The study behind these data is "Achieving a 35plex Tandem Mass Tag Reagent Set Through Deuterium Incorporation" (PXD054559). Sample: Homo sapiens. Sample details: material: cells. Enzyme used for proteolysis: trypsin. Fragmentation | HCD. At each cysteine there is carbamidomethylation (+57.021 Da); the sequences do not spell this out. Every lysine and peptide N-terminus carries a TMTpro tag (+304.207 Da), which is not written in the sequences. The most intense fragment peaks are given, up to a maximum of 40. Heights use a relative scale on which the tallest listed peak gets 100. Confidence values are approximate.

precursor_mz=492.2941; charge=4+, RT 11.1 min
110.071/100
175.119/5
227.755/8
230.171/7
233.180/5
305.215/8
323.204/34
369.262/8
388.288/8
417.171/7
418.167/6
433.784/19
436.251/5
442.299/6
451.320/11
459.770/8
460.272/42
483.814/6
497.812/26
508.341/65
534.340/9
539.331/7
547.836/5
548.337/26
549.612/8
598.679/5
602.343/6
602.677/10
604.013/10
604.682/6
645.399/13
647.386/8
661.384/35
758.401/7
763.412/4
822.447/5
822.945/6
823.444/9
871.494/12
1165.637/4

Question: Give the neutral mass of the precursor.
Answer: Result 1965.147 Da; calc: (m/z − 1.00728) × 4.

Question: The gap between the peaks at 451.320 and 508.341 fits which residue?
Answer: Subtraction gives 57.021, which matches the residue mass of glycine (G) (57.021).

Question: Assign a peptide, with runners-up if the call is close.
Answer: KEQTPEHGK, 0.99

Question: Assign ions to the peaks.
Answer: {"y_1": 451.32, "y_2": 508.34, "y_3": 645.40, "y_3++": 323.20, "y_5": 871.49, "y_5++": 436.25, "b_1++": 369.26, "b_2++": 433.78, "b_3++": 497.81, "b_4++": 548.34, "b_6++": 661.38, "b_4-H2O++": 539.33, "H immonium": 110.07, "tag ion": 305.22}

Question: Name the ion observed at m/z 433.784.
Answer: m/z: 433.784 | Ion: b_2++ | Description: the first 2 residues (KE), charge 2+

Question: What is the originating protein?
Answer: Ribosomal L1 domain-containing protein 1 (RSL1D1, O76021), residues 337 to 345.